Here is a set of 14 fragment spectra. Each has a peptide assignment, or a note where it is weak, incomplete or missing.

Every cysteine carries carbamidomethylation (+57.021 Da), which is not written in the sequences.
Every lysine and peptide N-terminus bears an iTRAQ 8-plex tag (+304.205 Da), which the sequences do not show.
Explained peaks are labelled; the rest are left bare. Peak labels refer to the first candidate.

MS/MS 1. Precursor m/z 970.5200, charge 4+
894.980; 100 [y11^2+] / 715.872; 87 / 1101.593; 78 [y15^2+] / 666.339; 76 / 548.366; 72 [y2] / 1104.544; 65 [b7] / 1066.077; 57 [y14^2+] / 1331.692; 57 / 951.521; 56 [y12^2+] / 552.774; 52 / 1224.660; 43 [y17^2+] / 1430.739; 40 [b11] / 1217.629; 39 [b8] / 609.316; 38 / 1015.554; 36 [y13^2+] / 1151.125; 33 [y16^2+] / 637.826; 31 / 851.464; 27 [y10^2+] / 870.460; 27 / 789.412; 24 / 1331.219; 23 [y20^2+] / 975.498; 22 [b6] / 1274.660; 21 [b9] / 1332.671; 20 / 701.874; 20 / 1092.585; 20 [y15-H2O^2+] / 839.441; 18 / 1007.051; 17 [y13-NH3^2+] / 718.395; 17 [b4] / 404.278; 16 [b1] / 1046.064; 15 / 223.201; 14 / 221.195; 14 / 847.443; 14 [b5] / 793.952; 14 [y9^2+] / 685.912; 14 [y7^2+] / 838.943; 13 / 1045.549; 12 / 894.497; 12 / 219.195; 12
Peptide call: VNAEEQEIGGVFVATQLSDTDM(+15.99)GSKVPK selected as M+1 0.99

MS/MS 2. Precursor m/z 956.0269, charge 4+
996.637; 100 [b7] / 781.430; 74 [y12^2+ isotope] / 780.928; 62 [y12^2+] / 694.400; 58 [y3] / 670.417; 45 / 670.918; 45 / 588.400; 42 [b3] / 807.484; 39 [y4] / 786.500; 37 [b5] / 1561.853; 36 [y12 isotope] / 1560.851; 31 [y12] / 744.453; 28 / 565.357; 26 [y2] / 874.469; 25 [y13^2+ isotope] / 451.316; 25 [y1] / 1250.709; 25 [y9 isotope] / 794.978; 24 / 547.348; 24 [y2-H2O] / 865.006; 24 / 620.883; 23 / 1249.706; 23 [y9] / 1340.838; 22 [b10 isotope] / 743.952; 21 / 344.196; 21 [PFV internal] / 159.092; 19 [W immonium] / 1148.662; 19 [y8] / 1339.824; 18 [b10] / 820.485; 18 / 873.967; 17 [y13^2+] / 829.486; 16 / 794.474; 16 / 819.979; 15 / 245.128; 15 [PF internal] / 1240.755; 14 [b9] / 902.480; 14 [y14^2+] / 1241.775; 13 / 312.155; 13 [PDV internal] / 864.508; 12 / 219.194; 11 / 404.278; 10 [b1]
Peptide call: VALPTPLPFVFTSAAEAGWPDVTGGNLIENK selected as M+1 0.90

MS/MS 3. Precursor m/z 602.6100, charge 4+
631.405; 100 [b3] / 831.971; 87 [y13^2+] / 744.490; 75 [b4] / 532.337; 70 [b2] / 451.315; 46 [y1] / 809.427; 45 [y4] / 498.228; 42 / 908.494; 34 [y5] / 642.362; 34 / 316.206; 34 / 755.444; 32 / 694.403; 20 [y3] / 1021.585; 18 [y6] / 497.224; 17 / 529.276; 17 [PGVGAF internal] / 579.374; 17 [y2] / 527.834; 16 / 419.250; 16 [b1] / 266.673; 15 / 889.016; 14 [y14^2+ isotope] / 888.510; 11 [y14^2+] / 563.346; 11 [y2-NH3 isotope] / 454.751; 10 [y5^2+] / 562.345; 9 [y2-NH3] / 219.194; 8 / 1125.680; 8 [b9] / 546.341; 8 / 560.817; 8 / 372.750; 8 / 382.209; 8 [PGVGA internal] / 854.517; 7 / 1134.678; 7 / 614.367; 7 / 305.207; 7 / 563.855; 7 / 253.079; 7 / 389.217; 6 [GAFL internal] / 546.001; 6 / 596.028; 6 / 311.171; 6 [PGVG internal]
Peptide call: NLVLPGVGAFLIVDDQK selected as M+1 0.99

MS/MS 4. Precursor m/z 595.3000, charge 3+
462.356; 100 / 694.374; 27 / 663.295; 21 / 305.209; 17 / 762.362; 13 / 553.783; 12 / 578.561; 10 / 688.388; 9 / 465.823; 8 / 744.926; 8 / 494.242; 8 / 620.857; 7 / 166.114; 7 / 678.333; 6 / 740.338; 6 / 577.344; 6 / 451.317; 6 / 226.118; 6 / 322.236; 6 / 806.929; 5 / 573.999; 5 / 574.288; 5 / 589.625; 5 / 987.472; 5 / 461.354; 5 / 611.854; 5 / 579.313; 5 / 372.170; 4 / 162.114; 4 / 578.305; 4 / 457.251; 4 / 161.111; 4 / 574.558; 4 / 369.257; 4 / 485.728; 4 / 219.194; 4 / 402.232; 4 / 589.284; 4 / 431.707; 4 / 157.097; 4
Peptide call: unassigned

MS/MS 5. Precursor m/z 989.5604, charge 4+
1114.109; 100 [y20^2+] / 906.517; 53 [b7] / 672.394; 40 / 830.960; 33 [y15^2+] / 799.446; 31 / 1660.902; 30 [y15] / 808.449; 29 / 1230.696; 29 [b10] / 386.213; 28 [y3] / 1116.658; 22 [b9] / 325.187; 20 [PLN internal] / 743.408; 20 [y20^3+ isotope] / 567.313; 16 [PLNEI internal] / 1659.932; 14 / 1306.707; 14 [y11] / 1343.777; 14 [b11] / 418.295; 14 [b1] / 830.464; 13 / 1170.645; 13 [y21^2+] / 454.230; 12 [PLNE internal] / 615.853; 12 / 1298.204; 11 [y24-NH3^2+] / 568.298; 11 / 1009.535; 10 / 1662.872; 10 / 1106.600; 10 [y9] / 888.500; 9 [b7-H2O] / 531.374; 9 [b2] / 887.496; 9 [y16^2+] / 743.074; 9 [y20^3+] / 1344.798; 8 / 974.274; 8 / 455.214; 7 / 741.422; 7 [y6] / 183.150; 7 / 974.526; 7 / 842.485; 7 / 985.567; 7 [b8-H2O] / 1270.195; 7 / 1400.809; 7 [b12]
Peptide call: ILSGSGSPLNIGNTLPLNEIPLGSSIHN(+0.98)IELIPNR 0.85

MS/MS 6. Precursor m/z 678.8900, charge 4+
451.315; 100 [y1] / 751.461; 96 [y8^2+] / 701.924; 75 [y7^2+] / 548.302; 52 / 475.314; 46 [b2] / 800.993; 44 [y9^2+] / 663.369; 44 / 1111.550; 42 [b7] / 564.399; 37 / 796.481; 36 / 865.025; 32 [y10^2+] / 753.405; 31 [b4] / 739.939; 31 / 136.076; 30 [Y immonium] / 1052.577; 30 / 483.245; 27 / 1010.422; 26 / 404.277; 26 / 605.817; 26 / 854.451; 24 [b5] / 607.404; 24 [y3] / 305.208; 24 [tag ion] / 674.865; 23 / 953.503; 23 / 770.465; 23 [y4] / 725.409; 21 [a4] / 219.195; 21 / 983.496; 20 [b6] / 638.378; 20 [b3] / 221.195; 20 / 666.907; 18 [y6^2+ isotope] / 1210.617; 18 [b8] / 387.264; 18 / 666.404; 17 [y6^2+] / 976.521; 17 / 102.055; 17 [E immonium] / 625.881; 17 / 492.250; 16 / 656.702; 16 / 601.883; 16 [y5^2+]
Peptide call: AVYDTEQVVAEKYGVK selected as M+1 0.99

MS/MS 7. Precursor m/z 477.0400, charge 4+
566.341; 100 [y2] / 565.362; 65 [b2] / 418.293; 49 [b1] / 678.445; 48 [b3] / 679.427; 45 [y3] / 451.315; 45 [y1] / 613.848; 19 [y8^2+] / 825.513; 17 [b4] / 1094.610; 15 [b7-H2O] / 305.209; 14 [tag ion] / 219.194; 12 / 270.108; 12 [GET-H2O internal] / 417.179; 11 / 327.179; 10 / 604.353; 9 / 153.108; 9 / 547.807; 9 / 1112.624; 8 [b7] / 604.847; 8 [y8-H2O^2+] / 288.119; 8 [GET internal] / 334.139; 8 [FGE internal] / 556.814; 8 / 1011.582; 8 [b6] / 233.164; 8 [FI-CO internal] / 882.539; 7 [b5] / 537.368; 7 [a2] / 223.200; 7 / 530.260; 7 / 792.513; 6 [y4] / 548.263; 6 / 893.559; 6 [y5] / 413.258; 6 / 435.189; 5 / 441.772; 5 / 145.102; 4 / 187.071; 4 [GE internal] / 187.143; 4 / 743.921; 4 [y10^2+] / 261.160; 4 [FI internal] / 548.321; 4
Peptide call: LFIFGETLLDK selected as M+1 0.99

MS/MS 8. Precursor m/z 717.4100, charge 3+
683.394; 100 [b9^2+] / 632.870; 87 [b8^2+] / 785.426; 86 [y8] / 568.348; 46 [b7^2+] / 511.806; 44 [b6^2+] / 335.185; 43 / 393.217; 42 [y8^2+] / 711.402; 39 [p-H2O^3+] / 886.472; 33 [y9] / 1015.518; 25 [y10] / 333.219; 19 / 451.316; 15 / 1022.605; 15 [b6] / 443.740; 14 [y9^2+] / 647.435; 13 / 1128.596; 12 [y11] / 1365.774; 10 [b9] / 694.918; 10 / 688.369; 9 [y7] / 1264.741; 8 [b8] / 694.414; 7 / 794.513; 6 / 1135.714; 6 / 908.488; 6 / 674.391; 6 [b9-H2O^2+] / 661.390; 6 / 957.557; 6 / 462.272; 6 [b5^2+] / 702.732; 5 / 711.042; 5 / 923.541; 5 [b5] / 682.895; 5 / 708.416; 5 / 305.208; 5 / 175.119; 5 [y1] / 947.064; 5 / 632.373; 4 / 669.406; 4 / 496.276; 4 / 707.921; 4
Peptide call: RPFFAVIETPGSGNVVR 0.90

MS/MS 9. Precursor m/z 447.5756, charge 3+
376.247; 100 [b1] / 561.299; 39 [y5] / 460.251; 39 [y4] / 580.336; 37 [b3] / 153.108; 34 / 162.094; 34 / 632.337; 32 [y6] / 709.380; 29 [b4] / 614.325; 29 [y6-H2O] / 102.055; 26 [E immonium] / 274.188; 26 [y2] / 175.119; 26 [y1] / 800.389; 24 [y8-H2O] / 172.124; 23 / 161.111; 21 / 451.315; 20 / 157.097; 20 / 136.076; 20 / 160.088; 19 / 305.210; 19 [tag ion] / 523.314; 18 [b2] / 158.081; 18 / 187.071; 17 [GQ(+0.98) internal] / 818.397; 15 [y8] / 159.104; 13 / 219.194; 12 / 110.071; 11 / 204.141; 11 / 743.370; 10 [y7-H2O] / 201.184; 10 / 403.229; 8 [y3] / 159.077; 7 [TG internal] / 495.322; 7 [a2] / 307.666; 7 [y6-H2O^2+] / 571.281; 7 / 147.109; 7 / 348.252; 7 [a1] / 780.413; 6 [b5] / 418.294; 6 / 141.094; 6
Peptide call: AFGQ(+0.98)ATGEVR 0.99

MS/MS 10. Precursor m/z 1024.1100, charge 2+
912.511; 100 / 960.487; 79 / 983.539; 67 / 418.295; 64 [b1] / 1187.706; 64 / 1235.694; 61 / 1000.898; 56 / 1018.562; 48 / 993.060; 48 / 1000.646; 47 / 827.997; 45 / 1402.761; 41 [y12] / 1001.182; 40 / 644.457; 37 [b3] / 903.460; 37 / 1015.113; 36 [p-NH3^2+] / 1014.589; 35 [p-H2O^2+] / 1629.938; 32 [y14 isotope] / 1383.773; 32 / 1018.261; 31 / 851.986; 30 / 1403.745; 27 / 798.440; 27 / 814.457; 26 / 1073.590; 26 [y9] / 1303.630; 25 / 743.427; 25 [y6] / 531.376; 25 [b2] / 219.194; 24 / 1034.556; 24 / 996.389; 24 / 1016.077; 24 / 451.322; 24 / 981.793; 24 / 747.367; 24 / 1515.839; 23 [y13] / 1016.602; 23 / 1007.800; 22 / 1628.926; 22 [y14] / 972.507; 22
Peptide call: LLLSELQTTVELINR selected as M+1 0.75

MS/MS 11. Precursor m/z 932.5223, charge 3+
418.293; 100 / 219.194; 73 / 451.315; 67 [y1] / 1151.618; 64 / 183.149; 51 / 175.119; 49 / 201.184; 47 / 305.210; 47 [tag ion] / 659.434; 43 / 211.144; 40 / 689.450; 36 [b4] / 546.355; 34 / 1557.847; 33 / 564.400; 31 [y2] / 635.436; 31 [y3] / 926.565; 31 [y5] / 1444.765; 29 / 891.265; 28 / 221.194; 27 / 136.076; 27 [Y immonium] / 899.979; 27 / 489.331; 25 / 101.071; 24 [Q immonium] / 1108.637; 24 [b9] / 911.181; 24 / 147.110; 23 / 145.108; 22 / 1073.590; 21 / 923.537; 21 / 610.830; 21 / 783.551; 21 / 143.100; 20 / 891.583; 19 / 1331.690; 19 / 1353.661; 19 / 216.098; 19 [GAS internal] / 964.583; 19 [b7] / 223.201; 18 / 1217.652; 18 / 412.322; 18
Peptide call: TIAVFGASGLTASECVYQALK selected as M+1 0.90

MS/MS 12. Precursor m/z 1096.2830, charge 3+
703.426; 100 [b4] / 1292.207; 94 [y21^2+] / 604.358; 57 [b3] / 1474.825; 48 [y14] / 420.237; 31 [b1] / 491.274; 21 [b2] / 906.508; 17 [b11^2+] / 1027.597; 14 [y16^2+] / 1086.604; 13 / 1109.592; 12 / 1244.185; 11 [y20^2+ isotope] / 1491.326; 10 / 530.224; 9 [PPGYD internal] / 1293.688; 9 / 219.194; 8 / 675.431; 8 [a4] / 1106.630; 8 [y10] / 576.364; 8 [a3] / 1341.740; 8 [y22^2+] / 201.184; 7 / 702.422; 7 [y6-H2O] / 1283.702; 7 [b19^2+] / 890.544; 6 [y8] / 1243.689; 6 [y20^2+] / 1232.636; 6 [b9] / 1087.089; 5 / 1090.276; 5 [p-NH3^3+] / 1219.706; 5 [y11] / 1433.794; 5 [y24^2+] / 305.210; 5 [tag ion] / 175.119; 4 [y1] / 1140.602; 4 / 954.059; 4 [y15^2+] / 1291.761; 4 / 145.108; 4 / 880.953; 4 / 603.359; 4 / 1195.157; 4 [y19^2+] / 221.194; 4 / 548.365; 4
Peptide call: DALVPPGYDFKPSALSEGLTLLFAR selected as M+1 0.99

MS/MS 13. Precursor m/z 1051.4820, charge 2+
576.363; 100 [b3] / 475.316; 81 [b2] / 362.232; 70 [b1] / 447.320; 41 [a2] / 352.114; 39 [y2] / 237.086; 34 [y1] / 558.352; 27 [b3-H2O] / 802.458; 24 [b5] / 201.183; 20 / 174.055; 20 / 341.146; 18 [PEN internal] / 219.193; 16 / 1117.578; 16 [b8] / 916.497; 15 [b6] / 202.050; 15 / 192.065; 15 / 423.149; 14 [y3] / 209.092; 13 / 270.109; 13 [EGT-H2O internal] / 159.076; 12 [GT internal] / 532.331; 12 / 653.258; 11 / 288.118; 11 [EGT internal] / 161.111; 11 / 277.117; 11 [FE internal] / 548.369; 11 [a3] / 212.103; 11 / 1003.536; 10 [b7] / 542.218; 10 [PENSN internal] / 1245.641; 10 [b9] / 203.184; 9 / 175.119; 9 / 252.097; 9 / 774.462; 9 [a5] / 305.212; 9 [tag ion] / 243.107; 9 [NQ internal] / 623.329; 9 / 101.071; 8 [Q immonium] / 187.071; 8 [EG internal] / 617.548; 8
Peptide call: GITPENSNQFEGTADW(+31.99) 0.90

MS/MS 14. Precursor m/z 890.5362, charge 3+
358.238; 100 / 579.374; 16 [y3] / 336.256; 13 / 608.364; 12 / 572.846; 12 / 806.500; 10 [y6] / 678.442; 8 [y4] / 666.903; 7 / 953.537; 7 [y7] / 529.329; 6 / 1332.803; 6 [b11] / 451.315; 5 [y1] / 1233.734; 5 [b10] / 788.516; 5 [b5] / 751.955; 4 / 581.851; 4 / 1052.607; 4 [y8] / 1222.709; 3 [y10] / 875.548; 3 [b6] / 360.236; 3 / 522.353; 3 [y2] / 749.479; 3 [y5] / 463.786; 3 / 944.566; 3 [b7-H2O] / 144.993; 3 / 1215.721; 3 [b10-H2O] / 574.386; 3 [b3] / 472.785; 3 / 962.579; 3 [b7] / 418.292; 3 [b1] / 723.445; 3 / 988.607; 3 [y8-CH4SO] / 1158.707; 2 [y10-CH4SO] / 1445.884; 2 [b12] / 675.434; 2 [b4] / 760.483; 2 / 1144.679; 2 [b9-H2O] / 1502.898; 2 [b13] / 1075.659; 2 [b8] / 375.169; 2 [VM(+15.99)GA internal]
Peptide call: LGVTISSLSAVLGLVM(+15.99)GAVGAK selected as M+2 0.99

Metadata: In terms of species, the sample is from Phaeodactylum tricornutum. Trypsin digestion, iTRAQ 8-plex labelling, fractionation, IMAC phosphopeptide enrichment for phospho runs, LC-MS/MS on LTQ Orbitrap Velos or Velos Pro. Cleaved with trypsin. Acquisition instrument: LTQ Orbitrap Velos.